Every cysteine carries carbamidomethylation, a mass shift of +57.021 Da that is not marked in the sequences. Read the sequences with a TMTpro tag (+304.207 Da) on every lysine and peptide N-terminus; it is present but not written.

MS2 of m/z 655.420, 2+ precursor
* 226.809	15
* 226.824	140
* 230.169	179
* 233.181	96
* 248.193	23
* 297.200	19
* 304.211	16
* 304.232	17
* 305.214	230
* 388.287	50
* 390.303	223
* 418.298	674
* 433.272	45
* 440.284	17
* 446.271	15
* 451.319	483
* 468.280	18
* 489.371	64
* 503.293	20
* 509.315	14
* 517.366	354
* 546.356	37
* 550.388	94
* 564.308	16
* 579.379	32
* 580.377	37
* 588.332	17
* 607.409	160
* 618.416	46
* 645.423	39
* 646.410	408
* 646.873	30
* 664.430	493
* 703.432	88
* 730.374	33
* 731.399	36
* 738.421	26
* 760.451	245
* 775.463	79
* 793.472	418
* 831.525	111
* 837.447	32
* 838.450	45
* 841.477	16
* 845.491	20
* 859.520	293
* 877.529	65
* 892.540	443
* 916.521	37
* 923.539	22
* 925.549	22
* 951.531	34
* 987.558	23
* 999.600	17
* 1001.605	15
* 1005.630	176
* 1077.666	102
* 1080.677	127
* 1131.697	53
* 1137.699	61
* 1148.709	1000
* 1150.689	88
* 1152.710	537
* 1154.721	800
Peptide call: LVEGGVK
Match probability: 0.65
Alternative assignments: IVEGGVK [0.35]
The sequence fits with Ile and with Leu.
Labelled peaks, assuming the first: [(451.319, "y(1)"), (550.388, "y(2)"), (607.409, "y(3)"), (664.430, "y(4)"), (793.472, "y(5)"), (892.540, "y(6)"), (418.298, "b(1)"), (517.366, "b(2)"), (646.410, "b(3)"), (703.432, "b(4)"), (760.451, "b(5)"), (859.520, "b(6)"), (775.463, "y(5)-H2O"), (390.303, "a(1)"), (489.371, "a(2)"), (618.416, "a(3)"), (831.525, "a(6)"), (305.214, "cleaved tag")]

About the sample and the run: The digesting enzyme was trypsin. The experiment used Orbitrap Fusion Lumos as its mass spectrometer.